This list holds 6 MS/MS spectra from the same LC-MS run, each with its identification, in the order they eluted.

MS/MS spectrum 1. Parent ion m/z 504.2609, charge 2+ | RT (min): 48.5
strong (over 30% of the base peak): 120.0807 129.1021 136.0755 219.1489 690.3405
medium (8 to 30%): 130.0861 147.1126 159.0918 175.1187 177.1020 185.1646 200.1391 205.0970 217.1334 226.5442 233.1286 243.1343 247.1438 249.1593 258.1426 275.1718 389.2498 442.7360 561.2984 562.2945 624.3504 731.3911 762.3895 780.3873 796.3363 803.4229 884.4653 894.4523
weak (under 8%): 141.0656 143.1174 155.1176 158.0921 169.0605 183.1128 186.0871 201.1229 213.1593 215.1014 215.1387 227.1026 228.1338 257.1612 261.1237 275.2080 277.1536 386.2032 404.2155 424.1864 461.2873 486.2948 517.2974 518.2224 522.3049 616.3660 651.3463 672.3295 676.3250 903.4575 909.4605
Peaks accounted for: imm Y = 136.0755, a_2 = 200.1391, y_6 = 780.3873, y_1 = 175.1187, y_5 = 651.3463, y_4 = 522.3049, y_1-NH3 = 158.0921, b_2 = 228.1338
Rank 1: NIEEYIAR, 0.98
Formula: C44H70N12O15
Cleavages seen: 4 of 7
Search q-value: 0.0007
Residues the ladder does not order: N1-I2, Y5-A7

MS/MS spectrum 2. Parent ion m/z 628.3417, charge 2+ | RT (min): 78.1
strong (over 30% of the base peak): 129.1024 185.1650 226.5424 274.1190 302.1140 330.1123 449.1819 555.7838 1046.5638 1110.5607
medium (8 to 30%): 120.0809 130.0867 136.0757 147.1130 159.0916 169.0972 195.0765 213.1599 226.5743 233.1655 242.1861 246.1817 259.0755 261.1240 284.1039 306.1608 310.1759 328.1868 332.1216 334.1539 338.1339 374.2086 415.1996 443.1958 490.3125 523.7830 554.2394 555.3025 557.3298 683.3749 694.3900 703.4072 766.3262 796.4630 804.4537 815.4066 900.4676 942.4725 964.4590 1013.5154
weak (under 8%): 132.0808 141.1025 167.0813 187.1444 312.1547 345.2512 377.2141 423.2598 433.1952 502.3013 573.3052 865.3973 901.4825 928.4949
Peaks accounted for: b_3-NH3 = 330.1123, y_5 = 683.3749, y_2 = 310.1759, b_2-NH3 = 259.0755, imm Y = 136.0757, b_4-NH3 = 443.1958, b_7-H2O = 815.4066, y_6 = 796.4630, y_3 = 423.2598, b_5 = 573.3052, b_8-H2O = 928.4949
Rank 1: QM[Oxidation]ALLPYLKY, 0.90
Formula: C60H94N12O15S
Cleavages seen: 4 of 9
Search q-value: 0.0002
Residues the ladder does not order: Q1-L4, P6-Y7, K9-Y10
Another precursor seems to contribute: LVDWFIPATM[Oxidation]HPDVVK, charge 3, m/z 628.66; its peaks: y_1 = 147.1130, b_2 = 213.1599, y_2 = 246.1817, b_3 = 328.1868, y_3 = 345.2512, y_5 = 557.3298, y_6 = 694.3900, y_8 = 942.4725, y_10 = 1110.5607

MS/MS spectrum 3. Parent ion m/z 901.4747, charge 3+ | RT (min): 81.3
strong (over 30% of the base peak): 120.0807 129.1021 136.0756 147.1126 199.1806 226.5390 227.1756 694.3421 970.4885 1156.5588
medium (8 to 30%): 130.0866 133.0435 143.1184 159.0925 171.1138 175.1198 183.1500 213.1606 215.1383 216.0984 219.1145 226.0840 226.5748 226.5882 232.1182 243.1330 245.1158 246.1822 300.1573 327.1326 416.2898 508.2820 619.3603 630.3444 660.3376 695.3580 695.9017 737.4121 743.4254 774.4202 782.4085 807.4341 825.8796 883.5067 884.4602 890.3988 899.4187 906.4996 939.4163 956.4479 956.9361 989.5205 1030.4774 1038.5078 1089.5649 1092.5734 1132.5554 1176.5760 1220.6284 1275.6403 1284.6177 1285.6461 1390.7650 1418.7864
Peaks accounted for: y_1-H2O = 129.1021, b_2-H2O^2 = 120.0807, y_1 = 147.1126, y_8 = 970.4885, y_6 = 694.3421, imm Y = 136.0756, y_9 = 1156.5588, y_7 = 807.4341, y_10 = 1284.6177, y_9-CH4SO = 1092.5734, b_5 = 619.3603, y_1-NH3 = 130.0866, imm W = 159.0925, int(IAD) = 300.1573, b_19-NH3^2 = 1089.5649, y_10-CH4SO = 1220.6284, y_7-CH4SO = 743.4254, y_6-CH4SO = 630.3444, b_13 = 1418.7864, y_4 = 508.2820
Rank 1: KQFSKPIGSFQGIQWYIADM[Oxidation]ITK, 0.90
Formula: C126H192N30O34S
Cleavages seen: 8 of 22
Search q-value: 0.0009
Residues the ladder does not order: K1-K5, P6-I13, A18-D19, M20-T22

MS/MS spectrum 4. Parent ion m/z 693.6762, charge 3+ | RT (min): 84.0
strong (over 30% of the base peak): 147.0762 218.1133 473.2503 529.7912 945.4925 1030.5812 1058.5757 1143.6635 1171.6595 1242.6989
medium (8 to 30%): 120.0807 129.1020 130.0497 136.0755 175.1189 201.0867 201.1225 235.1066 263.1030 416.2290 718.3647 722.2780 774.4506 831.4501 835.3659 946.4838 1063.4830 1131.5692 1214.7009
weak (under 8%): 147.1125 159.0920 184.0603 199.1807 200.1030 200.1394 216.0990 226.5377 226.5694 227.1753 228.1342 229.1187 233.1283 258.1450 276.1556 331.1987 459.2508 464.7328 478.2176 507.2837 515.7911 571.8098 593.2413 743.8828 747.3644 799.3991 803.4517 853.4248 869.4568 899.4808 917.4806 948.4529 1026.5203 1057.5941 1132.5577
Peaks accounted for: y_1-H2O = 129.1020, y_7 = 835.3659, y_6 = 722.2780, imm F = 120.0807, a_2 = 235.1066, b_10 = 1131.5692, b_2 = 263.1030, y_9 = 1063.4830, b_8 = 917.4806, y_5 = 593.2413, b_13^2 = 743.8828, b_6 = 747.3644, y_2 = 276.1556, y_4 = 478.2176, y_2-H2O = 258.1450, y_1 = 147.1125, y_8 = 948.4529
Rank 1: DFIKENLGVDILEDSDEK, 0.90
Formula: C90H143N21O35
Cleavages seen: 11 of 17
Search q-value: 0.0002
Residues the ladder does not order: D1-F2, I3-N6, L7-G8, S15-D16

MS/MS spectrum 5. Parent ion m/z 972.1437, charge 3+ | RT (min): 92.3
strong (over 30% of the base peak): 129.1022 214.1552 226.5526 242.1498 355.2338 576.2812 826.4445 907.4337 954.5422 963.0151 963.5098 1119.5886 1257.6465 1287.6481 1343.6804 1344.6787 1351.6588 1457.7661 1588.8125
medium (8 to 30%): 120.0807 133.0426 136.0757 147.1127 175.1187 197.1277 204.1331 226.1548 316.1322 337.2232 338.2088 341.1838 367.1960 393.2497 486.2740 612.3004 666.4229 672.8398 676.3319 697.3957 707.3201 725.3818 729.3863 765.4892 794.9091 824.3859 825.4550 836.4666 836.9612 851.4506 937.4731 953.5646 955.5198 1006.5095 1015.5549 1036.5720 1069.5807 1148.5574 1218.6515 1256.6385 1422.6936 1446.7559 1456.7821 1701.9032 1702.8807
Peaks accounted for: y_12 = 1351.6588, y_1-H2O = 129.1022, b_8 = 907.4337, y_15-H2O = 1588.8125, imm F = 120.0807, y_12^2 = 676.3319, y_8 = 937.4731, y_7 = 824.3859, imm Y = 136.0757, imm C(cam) = 133.0426, b_7-H2O = 729.3863, y_15-H2O^2 = 794.9091, y_3 = 367.1960, y_2 = 204.1331, b_11 = 1148.5574, y_1 = 147.1127, y_13 = 1422.6936
Rank 1: FSLDKVGC[Carbamidomethyl]LGAC[Carbamidomethyl]ALAPAM[Oxidation]VINDEVYGK, 0.90
Formula: C127H204N32O40S3
Cleavages seen: 9 of 26
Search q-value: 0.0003
Residues the ladder does not order: F1-C8, L9-A11, C12-L14, P16-V19, N21-V24

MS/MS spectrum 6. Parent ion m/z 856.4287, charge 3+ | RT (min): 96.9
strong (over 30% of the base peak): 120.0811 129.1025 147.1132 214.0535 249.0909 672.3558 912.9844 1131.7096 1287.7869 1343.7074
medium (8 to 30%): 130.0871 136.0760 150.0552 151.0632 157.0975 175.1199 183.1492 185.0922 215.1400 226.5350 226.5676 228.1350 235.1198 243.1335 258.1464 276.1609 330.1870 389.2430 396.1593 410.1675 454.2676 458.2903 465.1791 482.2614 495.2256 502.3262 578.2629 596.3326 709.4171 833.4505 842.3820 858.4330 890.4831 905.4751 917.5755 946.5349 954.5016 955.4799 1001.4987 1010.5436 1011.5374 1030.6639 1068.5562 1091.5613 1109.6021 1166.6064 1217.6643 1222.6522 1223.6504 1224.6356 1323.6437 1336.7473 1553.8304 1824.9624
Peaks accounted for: b_2 = 249.0909, y_11 = 1343.7074, y_16^2 = 912.9844, imm F = 120.0811, y_1-H2O = 129.1025, y_1 = 147.1132, y_11^2 = 672.3558, imm Y = 136.0760, y_9 = 1109.6021, b_2-CH4SO = 185.0922, y_8 = 946.5349, int(PH) = 235.1198, y_7 = 833.4505, y_2 = 276.1609, b_3 = 396.1593, y_3 = 389.2430, y_2-H2O = 258.1464, b_4-H2O = 465.1791, y_13 = 1553.8304, y_16 = 1824.9624, int(PSSPI) = 482.2614, int(EI) = 243.1335, int(M[Oxidation]FSL) = 495.2256, y_4 = 502.3262, y_1-NH3 = 130.0871, int(EI-CO) = 215.1400, b_5-H2O = 578.2629
Rank 1: TM[Oxidation]FSLM[Oxidation]PSSPIPHYLMAEILEK, 0.90
Formula: C116H183N25O34S3
Cleavages seen: 12 of 21
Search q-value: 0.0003
Residues the ladder does not order: T1-M2, S4-M6, P7-S9, P10-I11, P12-H13, M16-E18

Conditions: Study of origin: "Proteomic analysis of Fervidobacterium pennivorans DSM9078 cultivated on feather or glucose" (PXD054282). The sample was sourced from Fervidobacterium pennivorans DSM 9078. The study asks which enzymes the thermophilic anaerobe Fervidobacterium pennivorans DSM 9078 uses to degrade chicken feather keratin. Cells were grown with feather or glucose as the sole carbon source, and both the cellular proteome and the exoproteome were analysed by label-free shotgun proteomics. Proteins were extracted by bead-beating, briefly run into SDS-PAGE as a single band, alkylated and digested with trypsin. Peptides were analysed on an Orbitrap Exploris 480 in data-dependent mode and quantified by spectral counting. Proteins were proteolysed with trypsin. Run on Orbitrap Exploris 480.